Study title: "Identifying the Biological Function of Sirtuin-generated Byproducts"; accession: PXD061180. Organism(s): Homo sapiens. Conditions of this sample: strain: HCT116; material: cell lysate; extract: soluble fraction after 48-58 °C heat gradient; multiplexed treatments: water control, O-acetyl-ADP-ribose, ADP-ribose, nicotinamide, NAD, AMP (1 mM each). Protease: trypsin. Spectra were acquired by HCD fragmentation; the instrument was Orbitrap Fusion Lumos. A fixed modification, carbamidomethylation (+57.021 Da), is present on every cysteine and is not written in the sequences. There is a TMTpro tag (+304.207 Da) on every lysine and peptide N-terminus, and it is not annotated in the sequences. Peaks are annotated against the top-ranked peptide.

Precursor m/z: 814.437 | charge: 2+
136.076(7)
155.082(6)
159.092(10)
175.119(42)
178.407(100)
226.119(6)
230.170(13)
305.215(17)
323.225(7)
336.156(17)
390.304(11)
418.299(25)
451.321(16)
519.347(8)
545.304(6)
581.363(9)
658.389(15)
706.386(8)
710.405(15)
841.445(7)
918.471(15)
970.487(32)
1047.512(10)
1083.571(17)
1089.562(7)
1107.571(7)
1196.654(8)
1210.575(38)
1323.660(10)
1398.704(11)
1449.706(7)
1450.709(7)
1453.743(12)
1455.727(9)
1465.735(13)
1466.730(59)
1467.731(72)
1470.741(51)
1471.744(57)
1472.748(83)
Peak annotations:
- y1 +R, 175.119
- y5, 545.304
- y6 +I, 658.389
- y8 +ME, 918.471
- y9 +E, 1047.512
- y10 +Y, 1210.575
- b1 +L, 418.299
- b2 +Y, 581.363
- b3 +E, 710.405
- b4 +M, 841.445
- b5 +E, 970.487
- b6 +I, 1083.571
- b7 +L, 1196.654
- a1, 390.304
- imm. Y, 136.076
- intact tag, 305.215
Sequence: LYEMEILAADR - 0.99
Modified residues: only the fixed ones
Monoisotopic mass: 1626.8612 Da
Bond coverage: 8 of 10
From protein: Protocadherin Fat 1 (FAT1, Q14517)
Residues: 217-227
Organism: Homo sapiens
Order not fixed by the main ion series: A8-D10